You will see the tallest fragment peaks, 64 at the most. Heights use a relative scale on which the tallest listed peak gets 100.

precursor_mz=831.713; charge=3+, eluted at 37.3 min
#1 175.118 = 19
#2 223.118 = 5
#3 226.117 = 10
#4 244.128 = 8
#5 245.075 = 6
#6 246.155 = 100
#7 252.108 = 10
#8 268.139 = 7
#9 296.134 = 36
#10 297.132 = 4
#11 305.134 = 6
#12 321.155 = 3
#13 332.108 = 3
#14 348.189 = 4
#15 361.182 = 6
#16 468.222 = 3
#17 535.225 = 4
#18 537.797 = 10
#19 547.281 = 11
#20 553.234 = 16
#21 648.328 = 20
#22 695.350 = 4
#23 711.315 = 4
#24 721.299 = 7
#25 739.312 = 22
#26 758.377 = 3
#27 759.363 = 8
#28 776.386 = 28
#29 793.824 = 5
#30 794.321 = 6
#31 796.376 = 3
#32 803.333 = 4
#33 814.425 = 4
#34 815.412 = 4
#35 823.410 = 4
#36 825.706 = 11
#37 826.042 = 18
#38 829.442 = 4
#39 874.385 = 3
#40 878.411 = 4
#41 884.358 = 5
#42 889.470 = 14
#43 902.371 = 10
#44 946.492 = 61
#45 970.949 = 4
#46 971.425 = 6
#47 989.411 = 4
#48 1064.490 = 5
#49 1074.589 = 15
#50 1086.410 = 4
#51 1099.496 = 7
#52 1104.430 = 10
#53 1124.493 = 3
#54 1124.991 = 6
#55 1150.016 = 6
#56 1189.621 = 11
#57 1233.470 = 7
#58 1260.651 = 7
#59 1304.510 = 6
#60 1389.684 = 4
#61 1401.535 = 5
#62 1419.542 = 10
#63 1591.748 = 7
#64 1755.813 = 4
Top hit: H[+57.0215]TAGEWYSDEADKGIQTSVDAR
P(correct): 0.80
Alternative assignments: [+57.0215]-HTAGEWYSDEADKGIQTSVDAR 0.10
Source protein: Calreticulin (PHATRDRAFT_41172, B7GDH4)
Organism: Phaeodactylum tricornutum
Precursor neutral mass: 2492.117 Da
Assignments (top candidate):
#1 175.118 = 19 (y1)
#2 223.118 = 5 (unassigned)
#3 226.117 = 10 (unassigned)
#4 244.128 = 8 (internal DK)
#5 245.075 = 6 (internal DE)
#6 246.155 = 100 (y2)
#7 252.108 = 10 (unassigned)
#8 268.139 = 7 (a2)
#9 296.134 = 36 (b2)
#10 297.132 = 4 (unassigned)
#11 305.134 = 6 (unassigned)
#12 321.155 = 3 (unassigned)
#13 332.108 = 3 (internal SDE)
#14 348.189 = 4 (unassigned)
#15 361.182 = 6 (y3)
#16 468.222 = 3 (unassigned)
#17 535.225 = 4 (b5-18)
#18 537.797 = 10 (y10^2)
#19 547.281 = 11 (y5)
#20 553.234 = 16 (b5)
#21 648.328 = 20 (y6)
#22 695.350 = 4 (y13^2)
#23 711.315 = 4 (a6)
#24 721.299 = 7 (b6-18)
#25 739.312 = 22 (b6)
#26 758.377 = 3 (y7-18)
#27 759.363 = 8 (y7-17)
#28 776.386 = 28 (y7)
#29 793.824 = 5 (b14-18^2)
#30 794.321 = 6 (b14-17^2)
#31 796.376 = 3 (y15^2)
#32 803.333 = 4 (unassigned)
#33 814.425 = 4 (unassigned)
#34 815.412 = 4 (unassigned)
#35 823.410 = 4 (unassigned)
#36 825.706 = 11 (precursor-18^3)
#37 826.042 = 18 (precursor-17^3)
#38 829.442 = 4 (unassigned)
#39 874.385 = 3 (a7)
#40 878.411 = 4 (unassigned)
#41 884.358 = 5 (b7-18)
#42 889.470 = 14 (y8)
#43 902.371 = 10 (b7)
#44 946.492 = 61 (y9)
#45 970.949 = 4 (y17^2)
#46 971.425 = 6 (unassigned)
#47 989.411 = 4 (b8)
#48 1064.490 = 5 (unassigned)
#49 1074.589 = 15 (y10)
#50 1086.410 = 4 (unassigned)
#51 1099.496 = 7 (y20^2)
#52 1104.430 = 10 (b9)
#53 1124.493 = 3 (b20^2)
#54 1124.991 = 6 (b20^2 M+1)
#55 1150.016 = 6 (y21^2)
#56 1189.621 = 11 (y11)
#57 1233.470 = 7 (b10)
#58 1260.651 = 7 (y12)
#59 1304.510 = 6 (b11)
#60 1389.684 = 4 (y13)
#61 1401.535 = 5 (b12-18)
#62 1419.542 = 10 (b12)
#63 1591.748 = 7 (y15)
#64 1755.813 = 4 (unassigned)

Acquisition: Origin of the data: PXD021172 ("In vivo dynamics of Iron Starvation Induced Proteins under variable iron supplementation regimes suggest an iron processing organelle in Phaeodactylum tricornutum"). In terms of species, the sample is from Phaeodactylum tricornutum. Experimental condition: material: cells. The peptides result from digestion with trypsin. Instrument: Q Exactive Plus.